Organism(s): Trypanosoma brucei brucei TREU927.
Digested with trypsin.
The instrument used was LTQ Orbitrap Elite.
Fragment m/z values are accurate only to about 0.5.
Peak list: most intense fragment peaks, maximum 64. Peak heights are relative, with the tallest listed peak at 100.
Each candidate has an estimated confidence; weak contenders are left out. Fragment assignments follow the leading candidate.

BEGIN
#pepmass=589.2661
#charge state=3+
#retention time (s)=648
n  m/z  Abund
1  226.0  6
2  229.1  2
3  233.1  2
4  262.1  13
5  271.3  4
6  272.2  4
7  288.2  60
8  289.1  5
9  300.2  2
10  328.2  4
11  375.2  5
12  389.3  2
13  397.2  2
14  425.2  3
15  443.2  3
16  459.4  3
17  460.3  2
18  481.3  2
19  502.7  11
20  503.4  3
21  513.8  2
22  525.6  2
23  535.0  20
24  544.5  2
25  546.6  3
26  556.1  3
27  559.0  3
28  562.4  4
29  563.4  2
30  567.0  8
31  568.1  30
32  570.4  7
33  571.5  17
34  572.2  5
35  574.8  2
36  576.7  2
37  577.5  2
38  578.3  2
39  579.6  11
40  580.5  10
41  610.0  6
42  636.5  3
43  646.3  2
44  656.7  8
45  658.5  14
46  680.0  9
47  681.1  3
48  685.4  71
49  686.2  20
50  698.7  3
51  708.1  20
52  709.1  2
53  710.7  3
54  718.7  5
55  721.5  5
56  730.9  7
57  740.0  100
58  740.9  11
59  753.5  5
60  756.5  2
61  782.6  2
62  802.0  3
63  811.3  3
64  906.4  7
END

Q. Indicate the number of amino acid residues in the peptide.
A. It has 14 residues.

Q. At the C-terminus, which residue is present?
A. Arginine, i.e. R.

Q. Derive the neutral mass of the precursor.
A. By the relation M = (m/z − 1.00728) × 3, M is 1764.776 Da.

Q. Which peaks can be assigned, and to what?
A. 233.1 = a2, 288.2 = y2, 535.0 = y13^3, 680.0 = y11^2, 740.0 = b12^2, 753.5 = y12^2, 802.0 = y13^2

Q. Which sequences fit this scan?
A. YPM[Oxidation]SEHRPGEYDIR [fairly confident]

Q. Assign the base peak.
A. Ion: b12^2. m/z: 740.0. Corresponds to the first 12 residues (YPMSEHRPGEYD), charge 2+.

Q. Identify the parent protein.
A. Ribosomal protein L9 domain-containing protein (Tb05.6E7.50, Q57UC5), residues 71 to 84.